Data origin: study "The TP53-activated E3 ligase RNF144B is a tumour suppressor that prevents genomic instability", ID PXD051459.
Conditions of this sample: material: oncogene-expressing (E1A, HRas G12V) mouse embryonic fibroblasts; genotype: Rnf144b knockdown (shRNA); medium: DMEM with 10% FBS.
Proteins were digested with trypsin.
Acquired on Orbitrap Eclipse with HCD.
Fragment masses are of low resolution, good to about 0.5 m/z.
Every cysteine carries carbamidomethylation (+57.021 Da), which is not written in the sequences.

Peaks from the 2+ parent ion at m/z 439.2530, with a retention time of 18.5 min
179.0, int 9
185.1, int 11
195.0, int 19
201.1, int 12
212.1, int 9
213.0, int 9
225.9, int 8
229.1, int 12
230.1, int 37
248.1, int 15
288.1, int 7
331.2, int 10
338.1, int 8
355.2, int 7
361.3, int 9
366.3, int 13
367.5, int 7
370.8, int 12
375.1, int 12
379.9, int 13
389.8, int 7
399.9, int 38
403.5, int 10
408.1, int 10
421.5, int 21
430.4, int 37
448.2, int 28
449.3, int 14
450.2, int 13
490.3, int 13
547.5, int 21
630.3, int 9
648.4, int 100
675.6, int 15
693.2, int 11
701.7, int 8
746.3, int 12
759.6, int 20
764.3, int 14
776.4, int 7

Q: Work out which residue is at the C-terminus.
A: Lysine [K].

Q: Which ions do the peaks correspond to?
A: y2 248.1; y3 361.3; y4 448.2; y6 648.4; y7 776.4; b2 230.1; b3 331.2; b6 630.3; b2-H2O 212.1; prec-H2O^2 430.4

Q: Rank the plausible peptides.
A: TQTVSLTK
Estimated confidence: 99%